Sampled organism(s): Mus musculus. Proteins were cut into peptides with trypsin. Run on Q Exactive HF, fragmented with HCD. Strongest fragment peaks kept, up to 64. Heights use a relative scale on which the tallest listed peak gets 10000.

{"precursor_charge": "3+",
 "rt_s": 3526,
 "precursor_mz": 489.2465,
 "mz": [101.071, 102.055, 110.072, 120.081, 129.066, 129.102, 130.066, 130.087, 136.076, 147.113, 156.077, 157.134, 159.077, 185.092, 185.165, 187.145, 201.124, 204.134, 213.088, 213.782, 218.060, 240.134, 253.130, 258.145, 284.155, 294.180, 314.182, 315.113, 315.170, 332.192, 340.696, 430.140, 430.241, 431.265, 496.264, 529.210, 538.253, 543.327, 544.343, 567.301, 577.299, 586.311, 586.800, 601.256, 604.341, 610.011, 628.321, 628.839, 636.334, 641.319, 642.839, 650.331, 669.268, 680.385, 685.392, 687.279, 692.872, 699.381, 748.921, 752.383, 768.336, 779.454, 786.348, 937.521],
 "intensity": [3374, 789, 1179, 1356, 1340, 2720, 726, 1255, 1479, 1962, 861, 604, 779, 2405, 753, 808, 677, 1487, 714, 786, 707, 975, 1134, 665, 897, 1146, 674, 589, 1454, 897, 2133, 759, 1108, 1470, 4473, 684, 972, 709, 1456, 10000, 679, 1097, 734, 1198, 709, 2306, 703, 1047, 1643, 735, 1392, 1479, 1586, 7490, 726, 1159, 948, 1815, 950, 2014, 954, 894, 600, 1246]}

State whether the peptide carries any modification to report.
Negative.

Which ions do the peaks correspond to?
156.077  y1 +H
253.130  y2 +P
496.264  y4 +SR
567.301  y5 +A
284.155  y5^2
680.385  y6 +L
340.696  y6^2
779.454  y7 +V
937.521  y9 +GT
213.088  b2 +DP
430.140  b4 +NC
529.210  b5 +V
687.279  b7 +GT
786.348  b8 +V
669.268  b7-H2O
768.336  b8-H2O
185.092  a2
159.077  int GT
201.124  int TV
218.060  int NC
240.134  int VGT-H2O
258.145  int VGT
315.113  int PNC
110.072  Imm-H

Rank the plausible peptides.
{"DPNCVGTVLASRPH": "99%"}

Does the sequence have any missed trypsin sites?
No missed sites.

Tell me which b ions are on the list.
b2, b4, b5, b7 and b8.

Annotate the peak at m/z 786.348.
m/z 786.348 is due to b8, that is, the first 8 residues (DPNCVGTV), charge 1+.

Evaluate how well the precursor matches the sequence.
With a calculated m/z of 489.2454, the error comes to +2.3 ppm.